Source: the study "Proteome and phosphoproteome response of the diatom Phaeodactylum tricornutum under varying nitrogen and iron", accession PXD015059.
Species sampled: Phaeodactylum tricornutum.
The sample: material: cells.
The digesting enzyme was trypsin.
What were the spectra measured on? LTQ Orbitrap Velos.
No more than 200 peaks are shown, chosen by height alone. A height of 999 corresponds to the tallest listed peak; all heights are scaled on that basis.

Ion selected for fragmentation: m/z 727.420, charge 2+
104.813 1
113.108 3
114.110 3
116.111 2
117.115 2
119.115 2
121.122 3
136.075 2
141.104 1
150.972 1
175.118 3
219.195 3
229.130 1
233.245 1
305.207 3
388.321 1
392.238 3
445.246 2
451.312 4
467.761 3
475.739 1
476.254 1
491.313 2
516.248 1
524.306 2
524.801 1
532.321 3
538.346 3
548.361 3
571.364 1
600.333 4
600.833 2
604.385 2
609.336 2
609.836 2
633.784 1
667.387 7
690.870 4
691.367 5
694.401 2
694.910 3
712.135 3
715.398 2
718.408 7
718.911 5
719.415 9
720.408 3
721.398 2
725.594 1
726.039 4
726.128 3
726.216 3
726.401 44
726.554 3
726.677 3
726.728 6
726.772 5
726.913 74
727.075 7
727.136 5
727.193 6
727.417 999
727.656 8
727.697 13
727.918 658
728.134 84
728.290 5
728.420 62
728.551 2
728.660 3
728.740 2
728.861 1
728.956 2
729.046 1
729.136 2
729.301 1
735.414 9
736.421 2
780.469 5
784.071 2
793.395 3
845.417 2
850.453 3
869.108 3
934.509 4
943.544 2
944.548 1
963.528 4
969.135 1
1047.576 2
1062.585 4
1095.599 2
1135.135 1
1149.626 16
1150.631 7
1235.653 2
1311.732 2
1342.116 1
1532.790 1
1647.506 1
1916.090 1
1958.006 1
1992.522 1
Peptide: [+304.2054]-SVLDYVNIAR (confidence 99%)
Modifications: an iTRAQ 8-plex tag on the N-terminus; Intensity explained: 81%; Bonds covered: 6 of 9; Organism: Phaeodactylum tricornutum
Fragment ions: 113.108: reporter ion | 114.110: reporter ion | 116.111: reporter ion | 117.115: reporter ion | 119.115: reporter ion | 121.122: reporter ion | 136.075: imm Y | 175.118: y1 | 229.130: y2-NH3 | 392.238: b1 | 491.313: b2 | 604.385: b3 | 718.408: parent-H2O^2 | 718.911: parent-H2O^2 isotope | 719.415: b4 | 727.417: parent^2 | 727.918: parent^2 isotope | 728.420: parent^2 2nd isotope | 735.414: y6 | 736.421: y6 isotope | 850.453: y7 | 963.528: y8 | 1062.585: y9 | 1095.599: b7